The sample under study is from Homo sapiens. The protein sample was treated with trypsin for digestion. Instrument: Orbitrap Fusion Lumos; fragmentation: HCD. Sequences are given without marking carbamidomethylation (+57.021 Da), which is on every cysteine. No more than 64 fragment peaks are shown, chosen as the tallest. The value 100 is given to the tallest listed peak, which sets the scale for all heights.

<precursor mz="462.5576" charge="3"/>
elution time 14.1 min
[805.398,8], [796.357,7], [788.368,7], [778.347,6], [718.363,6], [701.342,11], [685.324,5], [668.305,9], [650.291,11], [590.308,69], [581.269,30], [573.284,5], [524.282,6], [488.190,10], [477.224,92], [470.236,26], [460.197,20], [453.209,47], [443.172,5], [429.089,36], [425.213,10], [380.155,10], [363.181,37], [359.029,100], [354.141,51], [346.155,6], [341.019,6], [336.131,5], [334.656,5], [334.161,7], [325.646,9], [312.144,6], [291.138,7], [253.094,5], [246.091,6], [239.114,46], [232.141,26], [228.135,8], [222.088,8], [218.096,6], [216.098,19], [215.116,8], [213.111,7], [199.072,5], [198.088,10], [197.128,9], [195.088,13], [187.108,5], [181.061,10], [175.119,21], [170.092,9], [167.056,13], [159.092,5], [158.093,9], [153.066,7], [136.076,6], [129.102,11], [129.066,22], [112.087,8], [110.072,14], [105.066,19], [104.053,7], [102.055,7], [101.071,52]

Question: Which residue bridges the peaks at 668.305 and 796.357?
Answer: The step is 128.052; glutamine (Q) has residue mass 128.059 and matches it.

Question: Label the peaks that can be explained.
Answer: 175.119 (y1 +R) | 232.141 (y2 +G) | 363.181 (y3 +M) | 477.224 (y4 +N) | 590.308 (y5 +L) | 718.363 (y6 +Q) | 805.398 (y7 +S) | 239.114 (b2 +TH) | 354.141 (b3 +D) | 453.209 (b4 +V) | 581.269 (b5 +Q) | 291.138 (b5²⁺) | 668.305 (b6 +S) | 334.656 (b6²⁺) | 796.357 (b7 +Q) | 158.093 (y1-NH3) | 215.116 (y2-NH3) | 346.155 (y3-NH3) | 460.197 (y4-NH3) | 573.284 (y5-NH3) | 701.342 (y6-NH3) | 788.368 (y7-NH3) | 336.131 (b3-H2O) | 650.291 (b6-H2O) | 325.646 (b6-H2O²⁺) | 778.347 (b7-H2O) | 425.213 (a4) | 198.088 (internal QS-H2O) | 216.098 (internal QS) | 218.096 (internal NM-CO) | 228.135 (internal VQ) | 246.091 (internal NM) | 253.094 (internal HD) | 101.071 (imm(Q)) | 104.053 (imm(M)) | 110.072 (imm(H)) | 112.087 (imm(R-NH3))

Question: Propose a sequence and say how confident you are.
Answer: {"THDVQSQLNMGR": "very high, 99%"}

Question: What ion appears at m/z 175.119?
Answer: m/z 175.119 corresponds to y1, i.e. the last residue (R), charge 1+.

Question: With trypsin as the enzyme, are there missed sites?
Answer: Missed sites: 0.

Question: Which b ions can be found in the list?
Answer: b2, b3, b4, b5, b6 and b7.

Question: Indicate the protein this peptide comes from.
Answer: Talin rod domain-containing protein 1 (TLNRD1, Q9H1K6), residues 93 to 104.